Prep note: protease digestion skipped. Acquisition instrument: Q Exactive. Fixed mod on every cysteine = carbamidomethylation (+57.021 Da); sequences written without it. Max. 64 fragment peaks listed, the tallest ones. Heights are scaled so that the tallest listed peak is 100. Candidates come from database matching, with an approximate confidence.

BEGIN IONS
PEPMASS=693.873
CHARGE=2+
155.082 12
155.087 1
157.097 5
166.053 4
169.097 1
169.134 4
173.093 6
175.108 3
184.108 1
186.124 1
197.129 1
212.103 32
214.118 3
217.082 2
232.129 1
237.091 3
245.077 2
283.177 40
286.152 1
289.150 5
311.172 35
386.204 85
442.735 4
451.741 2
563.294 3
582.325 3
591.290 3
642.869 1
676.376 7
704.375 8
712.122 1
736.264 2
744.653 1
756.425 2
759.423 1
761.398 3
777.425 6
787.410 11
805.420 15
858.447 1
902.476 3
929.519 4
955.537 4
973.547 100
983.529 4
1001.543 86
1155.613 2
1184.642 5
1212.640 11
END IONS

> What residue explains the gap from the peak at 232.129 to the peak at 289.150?
For a gap of 57.021, the match is glycine (G), with residue mass 57.021.

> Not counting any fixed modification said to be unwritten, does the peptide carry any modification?
No modification to report.

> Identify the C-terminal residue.
It is glycine (G).

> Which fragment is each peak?
- a9, 973.547
- b9, 1001.543
- y5, 386.204
- int(VPGG), 311.172
- int(PGG), 212.103
- b7, 805.420
- int(PG), 155.082
- b12, 1212.640
- b7-H2O, 787.410
- b6, 704.375
- a6, 676.376
- a7, 777.425
- y2-H2O, 157.097
- a12, 1184.642
- y4, 289.150
- int(PV-CO), 169.134
- b8-H2O++, 442.735
- b9-H2O, 983.529
- y3-H2O, 214.118
- b5, 591.290
- y2, 175.108
- y7, 582.325
- b8, 902.476
- a5, 563.294
- b8++, 451.741
- b11, 1155.613
- y3, 232.129
- int(PV), 197.129
- b2, 286.152

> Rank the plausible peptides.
{"ERASFITPVPGGVG": "99%"}

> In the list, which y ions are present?
y2, y3, y4, y5 and y7.

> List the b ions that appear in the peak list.
b2, b5, b6, b7, b8, b9, b11 and b12.

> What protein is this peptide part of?
C-1-tetrahydrofolate synthase, cytoplasmic (Mthfd1, Q922D8, Mus musculus), residues 263 to 276.